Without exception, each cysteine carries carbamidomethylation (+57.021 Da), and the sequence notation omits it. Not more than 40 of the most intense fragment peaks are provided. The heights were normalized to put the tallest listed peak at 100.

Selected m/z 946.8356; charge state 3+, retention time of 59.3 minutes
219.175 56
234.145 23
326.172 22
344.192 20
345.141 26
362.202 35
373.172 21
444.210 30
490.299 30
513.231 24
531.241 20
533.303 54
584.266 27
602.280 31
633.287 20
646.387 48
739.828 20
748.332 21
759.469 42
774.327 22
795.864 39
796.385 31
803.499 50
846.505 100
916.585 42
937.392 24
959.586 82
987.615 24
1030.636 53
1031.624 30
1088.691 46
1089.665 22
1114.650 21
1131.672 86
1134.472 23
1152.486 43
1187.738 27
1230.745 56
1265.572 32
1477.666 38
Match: AVSDASAGDYGSAIETLVTAISLIK[Carbamyl]QSK
How sure: 90%
Modifications: carbamylation on K25; Molecular formula: C122H204N32O45; Calculated mass: 2837.4658 Da; Bonds covered: 18 of 27; Source protein: Cleavage and polyadenylation specificity factor subunit 6 (CPSF6, Q16630); Species: Homo sapiens; Order not fixed by the main ion series: A1-D4, G8-D9, G11-A13, E15-L17, S27-K28
Annotated peaks:
234.145 y2
344.192 y3-H2O
345.141 int. DASA
362.202 y3
373.172 b4
444.210 b5
513.231 b6-H2O
531.241 b6
533.303 y4
584.266 b7-H2O
602.280 b7
646.387 y5
759.469 y6
774.327 b9
846.505 y7
937.392 b10
959.586 y8
1030.636 y9
1114.650 y10-NH3
1131.672 y10
1134.472 b13-H2O
1152.486 b13
1230.745 y11
1265.572 b14
1477.666 b16-H2O

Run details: Sampled organism(s): Homo sapiens. RNA pull-down with streptavidin magnetic beads; eluted proteins were run on SDS-PAGE and Coomassie stained, then in-gel digested with trypsin and desalted on C18; analysed by nanoLC-MS/MS (60 min gradient, C18) on a Q Exactive HF-X with DDA in positive mode. Cleavage enzyme: trypsin. The technique used to fragment the peptides was HCD.